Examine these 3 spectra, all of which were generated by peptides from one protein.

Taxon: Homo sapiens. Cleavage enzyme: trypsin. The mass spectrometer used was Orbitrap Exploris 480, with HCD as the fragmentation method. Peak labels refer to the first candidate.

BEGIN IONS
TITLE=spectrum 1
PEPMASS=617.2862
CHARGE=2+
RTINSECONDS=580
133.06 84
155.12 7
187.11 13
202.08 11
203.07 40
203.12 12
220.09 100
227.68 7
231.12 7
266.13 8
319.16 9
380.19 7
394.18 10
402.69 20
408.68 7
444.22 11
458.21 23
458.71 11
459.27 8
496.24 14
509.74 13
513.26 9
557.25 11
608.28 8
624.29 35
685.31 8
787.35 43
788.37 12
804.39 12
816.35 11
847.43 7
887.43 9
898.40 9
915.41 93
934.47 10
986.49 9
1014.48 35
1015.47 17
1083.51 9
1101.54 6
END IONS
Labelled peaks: 133.06 is y1, 187.11 is VS internal, 202.08 is y2-H2O, 203.07 is y2-NH3, 203.12 is a2, 220.09 is y2, 231.12 is b2, 266.13 is QH internal, 319.16 is y3, 394.18 is b6 2+, 458.21 is b7 2+, 496.24 is b4, 557.25 is QHQY internal, 608.28 is parent-H2O 2+, 624.29 is b5, 787.35 is b6, 898.40 is b7-NH3, 915.41 is b7, 986.49 is a8, 1014.48 is b8, 1083.51 is b9-H2O
Candidate: VMQHQYQVSN
ID confidence: secure, 99%
Could also be: none found

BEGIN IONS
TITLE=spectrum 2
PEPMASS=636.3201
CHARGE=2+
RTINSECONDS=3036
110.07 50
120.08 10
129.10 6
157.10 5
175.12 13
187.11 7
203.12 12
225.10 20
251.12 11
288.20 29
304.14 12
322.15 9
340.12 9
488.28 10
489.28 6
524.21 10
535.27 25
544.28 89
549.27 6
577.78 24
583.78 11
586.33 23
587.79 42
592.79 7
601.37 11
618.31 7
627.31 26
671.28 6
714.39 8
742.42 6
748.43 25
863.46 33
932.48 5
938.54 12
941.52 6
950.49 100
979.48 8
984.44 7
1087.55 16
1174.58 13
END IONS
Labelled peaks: 110.07 is H immonium, 120.08 is F immonium, 157.10 is a2, 175.12 is y1, 225.10 is SH internal, 288.20 is y2, 304.14 is b3-H2O, 322.15 is b3, 340.12 is HSD internal, 488.28 is y4, 524.21 is b5, 535.27 is y9-H2O 2+, 544.28 is y9 2+, 587.79 is y10 2+, 601.37 is y5, 627.31 is parent-H2O 2+, 748.43 is y6, 863.46 is y7, 932.48 is y8-H2O, 950.49 is y8, 984.44 is b9, 1087.55 is y9, 1174.58 is y10
Candidate: PSHSDFLAELR
ID confidence: secure, 99%
Could also be: none found

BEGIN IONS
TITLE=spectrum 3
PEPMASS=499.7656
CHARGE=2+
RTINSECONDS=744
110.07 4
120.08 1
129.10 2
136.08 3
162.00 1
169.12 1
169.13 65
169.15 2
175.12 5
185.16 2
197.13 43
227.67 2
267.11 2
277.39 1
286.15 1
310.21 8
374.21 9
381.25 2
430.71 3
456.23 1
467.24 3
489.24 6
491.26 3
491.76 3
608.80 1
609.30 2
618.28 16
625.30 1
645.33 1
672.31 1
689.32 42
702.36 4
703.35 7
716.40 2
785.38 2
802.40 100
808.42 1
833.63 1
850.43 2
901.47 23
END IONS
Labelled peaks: 169.13 is a2, 175.12 is y1, 197.13 is b2, 286.15 is y2-NH3, 310.21 is b3, 374.21 is y3, 381.25 is b4, 489.24 is y4, 618.28 is y5, 689.32 is y6, 785.38 is y7-NH3, 802.40 is y7, 901.47 is y8
Candidate: PVLAEDAQR
ID confidence: secure, 99%
Could also be: none found

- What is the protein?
  Integrin alpha-M (ITGAM, P11215).

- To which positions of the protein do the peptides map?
  PVLAEDAQR (750-758), VMQHQYQVSN (950-959), PSHSDFLAELR (1005-1015).

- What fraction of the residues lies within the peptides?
  3% of the protein: 30 of 1152 residues.